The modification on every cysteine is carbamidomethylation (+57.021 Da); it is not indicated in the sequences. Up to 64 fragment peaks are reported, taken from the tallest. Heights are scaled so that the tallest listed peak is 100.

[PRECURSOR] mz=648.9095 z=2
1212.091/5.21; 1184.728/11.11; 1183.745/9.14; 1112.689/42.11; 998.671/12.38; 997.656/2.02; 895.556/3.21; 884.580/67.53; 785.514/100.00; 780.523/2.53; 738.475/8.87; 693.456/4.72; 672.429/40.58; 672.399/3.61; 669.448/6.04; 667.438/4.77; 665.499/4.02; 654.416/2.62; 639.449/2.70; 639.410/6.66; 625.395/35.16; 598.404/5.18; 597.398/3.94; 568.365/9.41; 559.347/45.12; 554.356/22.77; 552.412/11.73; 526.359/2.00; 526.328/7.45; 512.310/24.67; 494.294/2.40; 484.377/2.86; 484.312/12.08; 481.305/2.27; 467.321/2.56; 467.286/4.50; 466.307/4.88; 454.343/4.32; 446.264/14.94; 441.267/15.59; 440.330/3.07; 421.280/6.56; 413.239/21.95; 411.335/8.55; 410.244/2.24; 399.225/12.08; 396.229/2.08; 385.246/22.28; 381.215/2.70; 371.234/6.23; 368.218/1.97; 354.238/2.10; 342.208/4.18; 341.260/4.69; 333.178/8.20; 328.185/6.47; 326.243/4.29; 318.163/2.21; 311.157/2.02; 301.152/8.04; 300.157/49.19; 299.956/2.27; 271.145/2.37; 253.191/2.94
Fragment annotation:
333.178 y3 +DAK
446.264 y4 +I
559.347 y5 +L
672.429 y6 +L
785.514 y7 +L
884.580 y8 +V
997.656 y9 +L
1112.689 y10 +D
1183.745 y11 +A
300.157 b3 +IAD
413.239 b4 +L
512.310 b5 +V
625.395 b6 +L
738.475 b7 +L
654.416 y6-H2O
494.294 b5-H2O
385.246 a4
484.312 a5
597.398 a6
326.243 int(LVL)
328.185 int(DLV)
399.225 int(ADLV)
Sequences that fit:
* IADLVLLLIDAK (0.99)
Modifications: none
Formula: C61H109N13O17
Share of listed intensity explained: 70%
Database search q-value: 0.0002
Measured neutral mass: 1295.804 Da
Order not shown by the fragments: D10-K12

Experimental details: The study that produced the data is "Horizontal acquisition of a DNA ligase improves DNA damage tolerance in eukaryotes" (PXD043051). The origin of the sample is Adineta vaga. Experimental condition: material: whole animal soluble protein extract. Digestion enzyme: trypsin. For these measurements the instrument was timsTOF Pro.